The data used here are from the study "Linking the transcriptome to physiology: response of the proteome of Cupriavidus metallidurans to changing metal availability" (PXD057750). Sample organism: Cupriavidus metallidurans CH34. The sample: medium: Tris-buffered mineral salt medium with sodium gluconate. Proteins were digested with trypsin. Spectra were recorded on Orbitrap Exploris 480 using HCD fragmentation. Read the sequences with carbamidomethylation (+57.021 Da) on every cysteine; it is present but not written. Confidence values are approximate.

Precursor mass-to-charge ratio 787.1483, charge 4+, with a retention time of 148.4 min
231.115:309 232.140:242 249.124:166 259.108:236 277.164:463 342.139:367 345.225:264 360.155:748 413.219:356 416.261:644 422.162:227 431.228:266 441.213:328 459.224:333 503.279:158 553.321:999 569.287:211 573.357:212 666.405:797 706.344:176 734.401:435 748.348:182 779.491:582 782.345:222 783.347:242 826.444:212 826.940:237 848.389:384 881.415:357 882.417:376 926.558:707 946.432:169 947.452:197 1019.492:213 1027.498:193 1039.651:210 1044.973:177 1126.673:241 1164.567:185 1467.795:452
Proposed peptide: [Gln->pyro-Glu]-QFTVFGQHVHIGCPSPDESLFLLHAIGR, secure, 99%
Explained intensity: 70%
Backbone bonds with an ion: 16 of 27
Source protein: Putative glutamate--cysteine ligase 2 (Rmet_3485, Q1LHL9)
Position in protein: 129-156
Organism: Cupriavidus metallidurans
Residues the ladder does not order: Q1-F2, F5-V9, I11-C13, P14-S15, P16-E18, G27-R28
Peak labels: 231.115 a2; 232.140 y2; 249.124 FT internal; 259.108 b2; 277.164 y5^2; 345.225 y3; 360.155 b3; 416.261 y4; 431.228 a4; 441.213 b4-H2O; 459.224 b4; 553.321 y5; 666.405 y6; 734.401 y13^2; 779.491 y7; 826.444 y15^2; 826.940 y15^2 M+1; 926.558 y8; 1027.498 b9; 1039.651 y9; 1044.973 b19-H2O^2; 1126.673 y10; 1164.567 b10; 1467.795 y13